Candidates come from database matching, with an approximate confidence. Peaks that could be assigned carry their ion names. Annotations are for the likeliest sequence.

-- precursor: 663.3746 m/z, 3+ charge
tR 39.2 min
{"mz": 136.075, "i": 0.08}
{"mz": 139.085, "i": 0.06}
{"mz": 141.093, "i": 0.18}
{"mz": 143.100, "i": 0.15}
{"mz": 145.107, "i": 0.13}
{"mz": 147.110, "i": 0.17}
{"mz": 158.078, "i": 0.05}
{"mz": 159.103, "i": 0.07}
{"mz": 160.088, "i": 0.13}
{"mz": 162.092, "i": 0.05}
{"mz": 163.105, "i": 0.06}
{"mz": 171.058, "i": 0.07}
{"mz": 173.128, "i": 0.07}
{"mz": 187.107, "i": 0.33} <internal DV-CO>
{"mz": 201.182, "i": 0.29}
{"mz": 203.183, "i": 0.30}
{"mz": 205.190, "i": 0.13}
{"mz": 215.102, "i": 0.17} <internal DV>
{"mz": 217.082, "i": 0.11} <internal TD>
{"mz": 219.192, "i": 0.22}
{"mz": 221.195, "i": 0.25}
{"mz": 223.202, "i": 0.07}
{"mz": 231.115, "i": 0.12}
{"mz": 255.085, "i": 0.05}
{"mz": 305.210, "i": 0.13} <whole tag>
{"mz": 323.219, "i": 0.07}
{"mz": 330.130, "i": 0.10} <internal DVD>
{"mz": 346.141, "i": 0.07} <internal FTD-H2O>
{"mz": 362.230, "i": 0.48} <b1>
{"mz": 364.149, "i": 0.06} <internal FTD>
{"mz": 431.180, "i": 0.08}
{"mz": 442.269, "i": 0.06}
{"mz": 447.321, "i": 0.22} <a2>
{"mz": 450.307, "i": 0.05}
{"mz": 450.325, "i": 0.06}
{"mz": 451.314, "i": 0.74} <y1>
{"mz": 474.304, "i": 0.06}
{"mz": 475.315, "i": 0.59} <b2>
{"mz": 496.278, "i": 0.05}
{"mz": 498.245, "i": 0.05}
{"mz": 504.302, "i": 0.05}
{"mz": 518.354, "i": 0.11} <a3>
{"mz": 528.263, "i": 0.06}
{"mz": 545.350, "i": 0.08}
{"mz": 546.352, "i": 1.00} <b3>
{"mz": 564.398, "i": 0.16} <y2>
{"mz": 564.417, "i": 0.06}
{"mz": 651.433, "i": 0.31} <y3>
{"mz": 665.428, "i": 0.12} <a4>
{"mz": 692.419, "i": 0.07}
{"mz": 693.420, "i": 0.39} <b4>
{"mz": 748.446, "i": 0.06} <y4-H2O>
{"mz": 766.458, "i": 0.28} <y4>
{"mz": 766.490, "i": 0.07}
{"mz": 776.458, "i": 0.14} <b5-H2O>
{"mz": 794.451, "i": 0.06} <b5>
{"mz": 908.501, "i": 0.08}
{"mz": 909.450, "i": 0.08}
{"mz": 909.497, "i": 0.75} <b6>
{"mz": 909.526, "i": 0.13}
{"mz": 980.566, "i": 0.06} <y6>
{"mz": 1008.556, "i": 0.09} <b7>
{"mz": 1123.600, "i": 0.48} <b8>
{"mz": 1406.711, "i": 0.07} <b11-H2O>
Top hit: (itraq8)-GLAFTDVDVDSIK(itraq8)
P(correct): 99%
Formula: C75[13C]14H146N20[15N]2O28 | Neutral mass: 1987.102 Da | Order not fixed by the main ion series: none

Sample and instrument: The sample originates from Mus musculus. Conditions of this sample: material: cultured fibroblast cells; time: 24 h treatment; medium: DMEM with 10% fetal bovine serum; mixed in run: normal NIH-3T3 and Ras-transformed NIH-3T3 cells treated with vehicle (DMSO), geldanamycin, PU-H71 or pochoxime A. The protein sample was treated with trypsin for digestion. Spectra from TripleTOF 5600.